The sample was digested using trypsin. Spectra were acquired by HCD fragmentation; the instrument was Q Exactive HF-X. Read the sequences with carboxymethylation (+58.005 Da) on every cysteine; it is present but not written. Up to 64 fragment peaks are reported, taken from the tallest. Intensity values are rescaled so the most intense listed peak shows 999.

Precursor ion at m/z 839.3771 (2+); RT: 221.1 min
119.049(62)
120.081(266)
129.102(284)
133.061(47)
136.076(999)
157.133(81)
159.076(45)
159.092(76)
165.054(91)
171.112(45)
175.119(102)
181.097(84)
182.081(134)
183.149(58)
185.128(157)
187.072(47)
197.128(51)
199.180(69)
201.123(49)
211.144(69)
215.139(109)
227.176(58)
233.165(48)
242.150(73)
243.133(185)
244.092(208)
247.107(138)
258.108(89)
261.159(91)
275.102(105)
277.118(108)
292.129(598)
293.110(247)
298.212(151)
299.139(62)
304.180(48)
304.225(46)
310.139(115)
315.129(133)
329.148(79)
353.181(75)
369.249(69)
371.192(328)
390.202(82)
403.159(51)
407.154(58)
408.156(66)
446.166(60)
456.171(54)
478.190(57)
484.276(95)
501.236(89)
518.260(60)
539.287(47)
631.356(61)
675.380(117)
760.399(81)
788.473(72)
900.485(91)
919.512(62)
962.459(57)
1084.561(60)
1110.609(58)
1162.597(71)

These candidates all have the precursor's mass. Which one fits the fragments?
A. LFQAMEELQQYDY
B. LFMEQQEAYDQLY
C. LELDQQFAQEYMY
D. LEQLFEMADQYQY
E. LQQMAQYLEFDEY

Pick D, LEQLFEMADQYQY. Matches among the b and y ions: 3 for A, 2 for B, 2 for C, 6 for D and 2 for E.

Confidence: confident, 99%
Peak labels: 120.081 (immonium F), 136.076 (immonium Y), 182.081 (y1), 215.139 (a2), 243.133 (b2), 292.129 (y2-H2O), 293.110 (y2-NH3), 310.139 (y2), 315.129 (internal ADQ), 353.181 (b3-H2O), 371.192 (b3), 390.202 (internal LFE), 407.154 (internal DQY), 408.156 (internal FEM), 446.166 (internal MADQ), 456.171 (y3-NH3), 478.190 (internal ADQY), 484.276 (b4), 518.260 (internal EQLF), 962.459 (b8)